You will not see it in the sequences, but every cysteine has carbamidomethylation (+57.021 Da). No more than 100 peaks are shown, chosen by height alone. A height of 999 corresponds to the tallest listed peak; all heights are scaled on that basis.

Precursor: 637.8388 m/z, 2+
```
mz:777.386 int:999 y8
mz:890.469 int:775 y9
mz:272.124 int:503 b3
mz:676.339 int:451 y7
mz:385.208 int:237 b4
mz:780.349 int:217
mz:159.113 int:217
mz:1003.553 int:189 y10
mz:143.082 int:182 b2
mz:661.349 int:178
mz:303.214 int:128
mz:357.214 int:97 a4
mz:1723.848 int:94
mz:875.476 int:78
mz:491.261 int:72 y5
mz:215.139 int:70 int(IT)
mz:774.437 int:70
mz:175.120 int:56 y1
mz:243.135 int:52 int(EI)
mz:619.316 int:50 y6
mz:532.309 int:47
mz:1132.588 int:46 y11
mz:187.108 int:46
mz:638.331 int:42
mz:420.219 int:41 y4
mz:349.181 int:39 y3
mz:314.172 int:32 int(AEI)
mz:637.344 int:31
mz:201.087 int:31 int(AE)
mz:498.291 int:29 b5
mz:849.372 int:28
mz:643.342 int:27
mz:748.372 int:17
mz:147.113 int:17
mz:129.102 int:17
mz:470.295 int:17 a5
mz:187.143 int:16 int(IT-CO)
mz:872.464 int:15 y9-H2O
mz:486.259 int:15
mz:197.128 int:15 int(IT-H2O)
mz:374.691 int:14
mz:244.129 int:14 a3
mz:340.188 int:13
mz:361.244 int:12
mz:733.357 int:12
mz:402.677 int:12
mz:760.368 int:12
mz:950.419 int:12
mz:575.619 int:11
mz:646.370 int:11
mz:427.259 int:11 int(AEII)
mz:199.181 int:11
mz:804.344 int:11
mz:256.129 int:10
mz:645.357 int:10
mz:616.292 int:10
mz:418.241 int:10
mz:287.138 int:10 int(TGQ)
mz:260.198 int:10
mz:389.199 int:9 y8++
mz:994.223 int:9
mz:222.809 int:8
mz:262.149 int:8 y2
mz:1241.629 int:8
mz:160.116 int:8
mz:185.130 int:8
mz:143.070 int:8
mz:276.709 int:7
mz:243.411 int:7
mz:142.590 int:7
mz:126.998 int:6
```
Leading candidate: AAEIITGQAASSR
Certainty: 99%
Close rivals: none
Modifications: none
Molecular formula: C52H91N17O20
Mass error: +0.3 ppm
Bond coverage: 11 of 12
Protein match: Alpha-mannosidase (LOC113499077, A0A7E5W3N8)
Position in protein: 529-541
Precursor neutral mass: 1273.663 Da
Residues whose order the peaks leave open: none

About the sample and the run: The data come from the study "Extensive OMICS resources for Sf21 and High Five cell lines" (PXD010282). Species in the dataset: Spodoptera frugiperda and Trichoplusia ni. The sample: strain: High Five; material: cells; extract: tryptic peptides, high pH reversed-phase prefractionated; method: MaxQuant Andromeda peak list, HCD FTMS. The peptides result from digestion with trypsin. These are deconvoluted peaks, so an ion of higher charge, the precursor included, can appear at its 1+ m/z.